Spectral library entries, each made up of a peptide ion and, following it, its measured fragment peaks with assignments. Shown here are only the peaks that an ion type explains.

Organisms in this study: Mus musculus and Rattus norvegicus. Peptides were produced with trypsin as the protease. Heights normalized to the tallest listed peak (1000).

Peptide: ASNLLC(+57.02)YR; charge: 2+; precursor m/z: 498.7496
[
{131.081, 96} a2+
{136.076, 532} imm Y
{141.066, 99} b2-H2O+
{159.077, 357} b2+
{175.119, 494} y1+
{202.082, 129} internal SN
{255.109, 115} b3-H2O+
{273.119, 289} b3+
{338.183, 109} y2+
{611.297, 1000} y4+
{724.381, 448} y5+
{821.397, 148} y6-NH3+
{838.422, 415} y6+
]
ID confidence: 98%

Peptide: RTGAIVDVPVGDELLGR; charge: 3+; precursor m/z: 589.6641
[
{169.133, 222} internal VP-CO
{175.119, 45} y1+
{197.129, 68} internal VP
{215.103, 75} internal VD
{254.152, 44} internal PVG
{386.214, 92} b4+
{458.310, 54} y4+
{478.261, 182} y9++
{499.297, 198} b5+
{587.351, 93} y5+
{598.369, 48} b6+
{702.372, 51} y6+
{713.393, 1000} b7+
{759.398, 449} y7+
{812.462, 264} b8+
{858.461, 202} y8+
{955.518, 439} y9+
]
ID confidence: 99%

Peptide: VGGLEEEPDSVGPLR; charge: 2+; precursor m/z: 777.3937
[
{143.118, 43} internal GL-CO
{157.097, 49} b2+
{171.112, 47} internal GL
{175.120, 33} y1+
{214.118, 201} b3+
{215.138, 33} internal LE-CO
{228.133, 72} internal GGL
{241.081, 34} internal EE-H2O
{243.134, 30} internal LE
{259.091, 46} internal EE
{299.207, 199} a4+
{300.154, 36} internal GLE
{327.203, 65} b4+
{357.176, 93} internal GGLE
{388.135, 61} internal EEE
{425.255, 38} y4-NH3+
{428.249, 63} a5+
{442.278, 171} y4+
{456.247, 48} b5+
{628.379, 208} y6+
{743.406, 29} y7+
{840.456, 1000} y8+
{951.478, 50} y9-H2O+
{969.503, 226} y9+
{1080.530, 34} y10-H2O+
{1098.539, 291} y10+
{1209.569, 47} y11-H2O+
{1227.582, 239} y11+
]
ID confidence: 99%

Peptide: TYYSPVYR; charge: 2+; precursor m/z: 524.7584
[
{136.076, 378} imm Y
{175.119, 152} y1+
{197.128, 44} internal PV
{237.123, 1000} a2+
{265.119, 187} b2+
{321.154, 40} y2-NH3+
{338.180, 51} y2+
{517.280, 69} y4-NH3+
{534.303, 213} y4+
{621.335, 297} y5+
{766.386, 52} y6-H2O+
{767.375, 39} y6-NH3+
{784.397, 783} y6+
{947.468, 49} y7+
]
ID confidence: 99%

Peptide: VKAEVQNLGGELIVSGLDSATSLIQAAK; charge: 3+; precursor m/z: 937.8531
[
{129.102, 727} y1-H2O+
{200.140, 271} y2-H2O+
{218.150, 468} y2+
{289.186, 375} y3+
{357.173, 394} internal EVQ
{400.220, 341} y4-NH3+
{417.245, 768} y4+
{530.330, 705} y5+
{563.295, 399} b11++
{619.839, 474} b12++
{730.436, 447} y7+
{831.491, 885} y8+
{882.505, 340} b8+
{902.523, 416} y9+
{989.554, 919} y10+
{1104.584, 1000} y11+
{1125.568, 737} b11+
{1238.671, 424} b12+
{1274.688, 492} y13+
{1275.698, 547} y13+ isotope
{1351.754, 356} b13+
{1352.764, 495} b13+ isotope
{1361.741, 639} y14+
]
ID confidence: 99%